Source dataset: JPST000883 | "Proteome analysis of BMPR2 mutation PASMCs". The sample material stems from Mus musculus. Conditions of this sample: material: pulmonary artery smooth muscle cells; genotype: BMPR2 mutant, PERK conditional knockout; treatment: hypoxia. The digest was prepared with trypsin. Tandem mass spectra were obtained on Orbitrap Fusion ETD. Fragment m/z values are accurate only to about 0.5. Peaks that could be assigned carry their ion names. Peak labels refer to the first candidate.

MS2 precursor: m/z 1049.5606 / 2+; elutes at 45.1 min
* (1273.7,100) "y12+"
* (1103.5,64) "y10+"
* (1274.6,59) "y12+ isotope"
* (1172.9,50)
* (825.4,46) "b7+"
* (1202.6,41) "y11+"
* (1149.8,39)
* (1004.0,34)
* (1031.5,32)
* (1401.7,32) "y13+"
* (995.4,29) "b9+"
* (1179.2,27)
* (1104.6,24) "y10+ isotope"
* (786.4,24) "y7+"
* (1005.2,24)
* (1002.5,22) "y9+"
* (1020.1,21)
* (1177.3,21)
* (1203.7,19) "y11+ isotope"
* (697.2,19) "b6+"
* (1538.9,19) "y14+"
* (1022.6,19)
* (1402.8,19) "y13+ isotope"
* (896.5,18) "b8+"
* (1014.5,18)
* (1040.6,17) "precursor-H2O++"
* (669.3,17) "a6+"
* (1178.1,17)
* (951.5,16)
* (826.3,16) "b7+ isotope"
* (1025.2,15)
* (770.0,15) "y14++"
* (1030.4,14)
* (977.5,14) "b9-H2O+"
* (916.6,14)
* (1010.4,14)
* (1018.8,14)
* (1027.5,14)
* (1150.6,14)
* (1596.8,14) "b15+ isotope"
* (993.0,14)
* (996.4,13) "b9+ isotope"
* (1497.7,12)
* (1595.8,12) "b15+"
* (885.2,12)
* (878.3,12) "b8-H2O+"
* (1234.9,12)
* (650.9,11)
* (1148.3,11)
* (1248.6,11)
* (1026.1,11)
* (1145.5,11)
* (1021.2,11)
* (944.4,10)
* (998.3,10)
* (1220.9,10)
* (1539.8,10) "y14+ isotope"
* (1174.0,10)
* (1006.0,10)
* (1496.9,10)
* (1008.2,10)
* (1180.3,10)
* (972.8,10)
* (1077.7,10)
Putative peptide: SLETEHKAVTSEIAVLQSR (99%)
PTMs: none | Molecular formula: C89H152N26O32 | Monoisotopic mass: 2097.1066 Da | Precursor error: +0.0 ppm | Bonds covered: 8 of 18 | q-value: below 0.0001 | From protein: Dolichyl-diphosphooligosaccharide--protein glycosyltransferase subunit 1 (Rpn1, Q91YQ5) | Location: 519-537 | Organism: Mus musculus | Measured neutral mass: 2097.107 Da